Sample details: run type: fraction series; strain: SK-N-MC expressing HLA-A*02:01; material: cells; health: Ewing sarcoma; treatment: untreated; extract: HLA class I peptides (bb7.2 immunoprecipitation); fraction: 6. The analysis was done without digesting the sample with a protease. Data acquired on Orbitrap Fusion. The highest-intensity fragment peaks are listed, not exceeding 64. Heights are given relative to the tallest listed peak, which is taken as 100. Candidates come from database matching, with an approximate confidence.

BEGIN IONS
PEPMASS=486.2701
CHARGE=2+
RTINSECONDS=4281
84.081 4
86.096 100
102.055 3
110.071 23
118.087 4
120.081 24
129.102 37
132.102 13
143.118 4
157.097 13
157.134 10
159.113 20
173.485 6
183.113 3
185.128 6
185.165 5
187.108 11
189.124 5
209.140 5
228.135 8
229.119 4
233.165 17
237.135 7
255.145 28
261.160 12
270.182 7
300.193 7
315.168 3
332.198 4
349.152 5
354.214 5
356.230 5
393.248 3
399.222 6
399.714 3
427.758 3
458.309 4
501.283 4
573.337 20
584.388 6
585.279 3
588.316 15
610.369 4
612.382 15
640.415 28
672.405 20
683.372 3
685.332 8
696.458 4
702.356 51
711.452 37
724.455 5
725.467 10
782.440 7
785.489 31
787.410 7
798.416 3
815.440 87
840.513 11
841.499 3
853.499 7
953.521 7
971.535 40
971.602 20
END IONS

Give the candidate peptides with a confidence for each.
  GVINSFVHV | secure, 99%

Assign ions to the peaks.
ion	m/z
y1	118.087
y2	255.145
y3	354.214
y4	501.283
y5	588.316
y6	702.356
y7	815.440
b2	157.097
b3	270.182
y2-H2O	237.135
y6-NH3	685.332
y7-NH3	798.416
y7-H2O(2+)	399.222
y7-NH3(2+)	399.714
a2	129.102
precursor	971.535
IN internal	228.135
INS internal	315.168
NSF internal	349.152
imm L/I	86.096
imm H	110.071
imm F	120.081

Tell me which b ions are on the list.
b2 and b3.

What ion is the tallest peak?
The annotation at m/z 86.096 is imm L/I, which stands for the immonium ion of leucine or isoleucine.

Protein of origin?
Cullin-2 (CUL2, Q13617), residues 183 to 191.

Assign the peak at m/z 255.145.
The identity of the m/z 255.145 peak is y2: the last 2 residues (HV), charge 1+.